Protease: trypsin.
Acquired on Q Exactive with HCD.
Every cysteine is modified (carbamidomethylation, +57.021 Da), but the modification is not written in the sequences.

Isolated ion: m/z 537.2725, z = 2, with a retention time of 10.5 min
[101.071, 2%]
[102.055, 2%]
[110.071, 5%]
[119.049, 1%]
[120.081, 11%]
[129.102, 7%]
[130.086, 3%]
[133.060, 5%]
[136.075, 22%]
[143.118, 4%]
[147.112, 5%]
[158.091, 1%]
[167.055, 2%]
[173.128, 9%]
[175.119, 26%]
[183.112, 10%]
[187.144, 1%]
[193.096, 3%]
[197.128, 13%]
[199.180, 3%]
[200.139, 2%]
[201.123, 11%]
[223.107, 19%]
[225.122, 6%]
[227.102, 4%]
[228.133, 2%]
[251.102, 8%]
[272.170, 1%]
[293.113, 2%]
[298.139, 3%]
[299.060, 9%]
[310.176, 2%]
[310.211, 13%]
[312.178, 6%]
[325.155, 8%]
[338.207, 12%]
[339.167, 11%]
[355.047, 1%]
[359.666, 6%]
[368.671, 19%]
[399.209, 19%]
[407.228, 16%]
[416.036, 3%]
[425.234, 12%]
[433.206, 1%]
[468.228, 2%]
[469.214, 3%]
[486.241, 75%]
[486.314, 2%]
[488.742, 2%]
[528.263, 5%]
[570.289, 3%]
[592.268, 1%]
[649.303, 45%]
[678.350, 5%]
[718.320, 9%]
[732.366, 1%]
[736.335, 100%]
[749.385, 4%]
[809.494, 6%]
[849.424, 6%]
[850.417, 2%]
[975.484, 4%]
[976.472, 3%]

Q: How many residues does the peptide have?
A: It has 9 residues.

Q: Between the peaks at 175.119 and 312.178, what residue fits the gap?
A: Gap: 137.059 | Match: histidine (H) | Residue mass: 137.059

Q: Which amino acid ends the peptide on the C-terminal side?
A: R, arginine.

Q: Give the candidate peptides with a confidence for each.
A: [Gln->pyro-Glu]-QLISYSSHR, 99%

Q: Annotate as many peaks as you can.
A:
  736.335 y6
  486.241 y4
  649.303 y5
  175.119 y1
  136.075 imm Y
  368.671 y6++
  223.107 internal SY-CO
  399.209 y3
  407.228 b4-H2O
  197.128 a2
  310.211 a3
  425.234 b4
  338.207 b3
  201.123 internal IS
  183.112 internal IS-H2O
  173.128 internal IS-CO
  718.320 y6-H2O
  325.155 y5++
  251.102 internal SY
  312.178 y2
  849.424 y7
  225.122 b2
  359.666 y6-H2O++
  110.071 imm H
  528.263 precursor-H2O++
  570.289 b5-H2O
  469.214 y4-NH3
  101.071 imm Q
  468.228 y4-H2O
  158.091 y1-NH3

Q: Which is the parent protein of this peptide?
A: Acyl-coenzyme A oxidase (DDB_G0277477, Q8MMS1, Dictyostelium discoideum), residues 351 to 359.

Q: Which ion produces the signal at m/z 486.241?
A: What appears at m/z 486.241 is y4, namely the last 4 residues (SSHR), charge 1+.

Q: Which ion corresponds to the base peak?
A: The peak at m/z 736.335 is the ion y6, which here means the last 6 residues (SYSSHR), charge 1+.

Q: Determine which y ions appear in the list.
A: y1, y2, y3, y4, y5, y6 and y7.